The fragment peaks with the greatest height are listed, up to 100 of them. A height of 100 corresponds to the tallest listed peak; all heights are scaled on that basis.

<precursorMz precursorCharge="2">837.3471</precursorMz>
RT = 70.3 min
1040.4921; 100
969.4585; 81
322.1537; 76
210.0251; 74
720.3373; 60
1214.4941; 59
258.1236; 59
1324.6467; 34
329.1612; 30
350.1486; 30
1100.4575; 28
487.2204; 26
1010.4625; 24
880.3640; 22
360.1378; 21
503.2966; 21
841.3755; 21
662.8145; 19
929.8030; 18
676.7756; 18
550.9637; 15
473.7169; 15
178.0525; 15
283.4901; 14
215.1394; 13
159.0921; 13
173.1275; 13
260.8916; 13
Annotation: 720.34 is y6 | 880.36 is y7 | 1100.46 is y9 | 1214.49 is y10 | 258.12 is b2 | 329.16 is b3 | 159.09 is Imm-W
Rank 1: AWAMNGYC[Carbamidomethyl]PSQC[Carbamidomethyl]TK
Match confidence: 90%
PTMs: carbamidomethylation on C8 and carbamidomethylation on C12 | Formula: C70H104N20O22S3 | Monoisotopic mass: 1672.6796 Da | Cleavages seen: 6 of 13 | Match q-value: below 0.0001 | Protein's organism: Caenorhabditis elegans | Measured neutral mass: 1672.680 Da | Stretches of unproven order: A1-W2, G6-Y7, P9-K14

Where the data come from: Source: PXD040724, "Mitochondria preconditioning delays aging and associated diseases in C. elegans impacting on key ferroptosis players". Origin (species): Caenorhabditis elegans. Cleavage enzyme: trypsin. The measurements were made on Q Exactive.